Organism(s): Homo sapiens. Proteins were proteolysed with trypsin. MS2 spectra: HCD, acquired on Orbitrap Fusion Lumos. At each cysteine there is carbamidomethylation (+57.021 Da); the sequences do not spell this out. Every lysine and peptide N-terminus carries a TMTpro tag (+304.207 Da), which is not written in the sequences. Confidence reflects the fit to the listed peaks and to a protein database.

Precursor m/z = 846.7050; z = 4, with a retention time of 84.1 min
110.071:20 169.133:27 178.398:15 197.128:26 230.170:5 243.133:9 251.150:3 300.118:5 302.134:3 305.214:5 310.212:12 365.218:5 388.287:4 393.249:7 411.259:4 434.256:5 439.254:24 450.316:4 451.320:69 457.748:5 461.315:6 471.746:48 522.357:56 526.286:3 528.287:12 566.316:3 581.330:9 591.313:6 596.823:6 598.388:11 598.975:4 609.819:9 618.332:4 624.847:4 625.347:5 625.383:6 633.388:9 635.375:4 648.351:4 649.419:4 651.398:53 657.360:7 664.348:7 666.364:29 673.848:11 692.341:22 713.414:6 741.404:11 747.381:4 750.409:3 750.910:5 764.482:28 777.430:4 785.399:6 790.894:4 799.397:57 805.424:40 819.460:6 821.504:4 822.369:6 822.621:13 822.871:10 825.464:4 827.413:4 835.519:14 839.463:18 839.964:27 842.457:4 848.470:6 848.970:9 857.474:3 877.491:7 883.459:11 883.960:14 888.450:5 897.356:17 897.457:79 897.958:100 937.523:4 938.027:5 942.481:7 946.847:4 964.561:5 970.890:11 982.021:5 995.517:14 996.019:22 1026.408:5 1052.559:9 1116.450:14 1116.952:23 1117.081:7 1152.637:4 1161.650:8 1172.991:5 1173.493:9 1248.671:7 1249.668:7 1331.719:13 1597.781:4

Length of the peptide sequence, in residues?
26 residues.

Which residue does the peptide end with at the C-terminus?
Lysine, written K.

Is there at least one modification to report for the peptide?
Yes, list phosphorylation on T10.

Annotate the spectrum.
897.958 b14++ isotope, 897.457 b14++, 451.320 y1, 799.397 b12++, 522.357 y2, 651.398 y3, 666.364 b10-H3PO4++, 764.482 y4, 439.254 int. PVIE, 996.019 b16++ isotope, 995.517 b16++, 835.519 y5, 1331.719 b10-H3PO4, 310.212 int. PVI, 581.330 b8++, 633.388 y3-H2O, 848.970 b14-H3PO4++ isotope, 1161.650 b8, 393.249 int. PVPV, 461.315 b1, 848.470 b14-H3PO4++, 964.561 y6, 305.214 whole tag, 365.218 b4-NH3++, 750.910 b12-H3PO4++ isotope, 625.347 b9++ isotope, 888.450 b14-H2O++, 635.375 int. PVPVIE, 1597.781 b12, 1152.637 y8, 624.847 b9++, 302.134 int. TEA, 750.409 b12-H3PO4++, 526.286 int. PVIES

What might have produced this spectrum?
1) RPSTSQTVST[+79.9663]PAPVPVIESTEAIEAK (highly likely)

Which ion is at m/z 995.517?
mz=995.517; ion=b16++; description=the first 16 residues (RPSTSQTVSTPAPVPV), charge 2+

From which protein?
Nucleoprotein TPR (TPR, P12270), residues 644 to 669.

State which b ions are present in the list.
b1, b8, b9, b12, b14 and b16.

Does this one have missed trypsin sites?
Count: 0.